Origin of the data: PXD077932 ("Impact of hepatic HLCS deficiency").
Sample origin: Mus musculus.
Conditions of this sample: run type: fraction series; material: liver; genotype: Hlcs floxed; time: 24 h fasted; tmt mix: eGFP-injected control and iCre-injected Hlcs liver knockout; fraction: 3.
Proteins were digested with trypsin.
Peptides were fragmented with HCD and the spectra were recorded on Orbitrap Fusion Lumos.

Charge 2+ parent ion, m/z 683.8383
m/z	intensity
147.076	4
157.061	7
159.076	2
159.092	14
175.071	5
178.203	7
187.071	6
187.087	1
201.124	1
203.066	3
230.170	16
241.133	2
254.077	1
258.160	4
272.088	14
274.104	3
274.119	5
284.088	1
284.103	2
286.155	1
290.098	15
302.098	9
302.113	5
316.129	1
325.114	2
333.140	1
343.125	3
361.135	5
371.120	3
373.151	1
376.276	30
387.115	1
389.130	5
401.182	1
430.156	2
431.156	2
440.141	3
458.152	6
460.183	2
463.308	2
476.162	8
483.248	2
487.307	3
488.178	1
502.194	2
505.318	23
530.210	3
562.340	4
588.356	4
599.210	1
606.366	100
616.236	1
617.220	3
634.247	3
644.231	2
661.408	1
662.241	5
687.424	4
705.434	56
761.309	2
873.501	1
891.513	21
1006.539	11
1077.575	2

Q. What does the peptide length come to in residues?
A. Number of residues: 10.

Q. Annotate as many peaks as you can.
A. {"147.08": "a2", "157.06": "b2-H2O", "159.08": "int(DA-CO)", "159.09": "Imm-W", "175.07": "b2", "187.07": "int(DA)", "201.12": "int(VT)", "203.07": "int(SD)", "230.17": "tag ion", "258.16": "int(WV-CO)", "272.09": "b3-H2O", "274.10": "int(SDA)", "274.12": "int(DW-CO)", "286.16": "int(WV)", "290.10": "b3", "302.10": "int(DAD)", "302.11": "int(DW)", "333.14": "a4", "343.13": "b4-H2O", "361.14": "b4", "373.15": "int(ADW)", "376.28": "y1", "389.13": "int(SDAD)", "401.18": "int(DWV)", "458.15": "b5-H2O", "476.16": "b5", "487.31": "y2-H2O", "488.18": "int(DADW)", "505.32": "y2", "588.36": "y3-H2O", "606.37": "y3", "634.25": "a6", "644.23": "b6-H2O", "662.24": "b6", "687.42": "y4-H2O", "705.43": "y4", "761.31": "b7", "873.50": "y5-H2O", "891.51": "y5", "1006.54": "y6", "1077.58": "y7"}

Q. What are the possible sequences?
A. SSDADWVTEK(+229.16)
ID confidence: high